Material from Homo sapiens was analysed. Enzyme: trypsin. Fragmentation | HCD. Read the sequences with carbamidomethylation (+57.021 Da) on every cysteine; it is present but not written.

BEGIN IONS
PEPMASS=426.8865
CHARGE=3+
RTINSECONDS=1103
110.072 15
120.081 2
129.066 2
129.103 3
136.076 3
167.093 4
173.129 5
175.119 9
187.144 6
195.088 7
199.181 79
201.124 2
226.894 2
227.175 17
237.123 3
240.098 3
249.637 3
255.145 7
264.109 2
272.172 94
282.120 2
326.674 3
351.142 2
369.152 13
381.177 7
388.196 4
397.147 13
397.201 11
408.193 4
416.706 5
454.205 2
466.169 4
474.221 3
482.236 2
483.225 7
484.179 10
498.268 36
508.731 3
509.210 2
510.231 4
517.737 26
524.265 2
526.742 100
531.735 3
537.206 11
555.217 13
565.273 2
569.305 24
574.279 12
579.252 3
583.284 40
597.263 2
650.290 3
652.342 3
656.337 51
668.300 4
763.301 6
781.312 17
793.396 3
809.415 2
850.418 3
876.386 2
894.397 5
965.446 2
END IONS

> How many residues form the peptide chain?
It has 12 residues.

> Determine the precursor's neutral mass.
1277.638 Da, i.e. (m/z − 1.00728) × 3.

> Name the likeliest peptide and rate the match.
1. LLSN[Deamidated]GHSAPEPR - firm

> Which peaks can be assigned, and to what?
526.742 (y10++); 272.172 (y2); 199.181 (a2); 656.337 (y6); 583.284 (y11++); 498.268 (y4); 517.737 (y10-H2O++); 569.305 (y5); 227.175 (b2); 110.072 (imm. H); 397.147 (int(SN[Deamidated]GH)); 574.279 (y11-H2O++); 397.201 (y7++); 175.119 (y1); 483.225 (y9++); 195.088 (int(GH)); 255.145 (y2-NH3); 416.706 (y8-H2O++); 173.129 (int(LS-CO)); 167.093 (int(GH-CO)); 388.196 (y7-H2O++); 249.637 (y4++); 850.418 (y8); 793.396 (y7); 474.221 (y9-H2O++); 201.124 (int(LS)); 282.120 (int(GHS)); 264.109 (int(GHS-H2O)); 965.446 (y9)

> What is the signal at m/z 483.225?
m/z 483.225: y9++, the last 9 residues (NGHSAPEPR), charge 2+.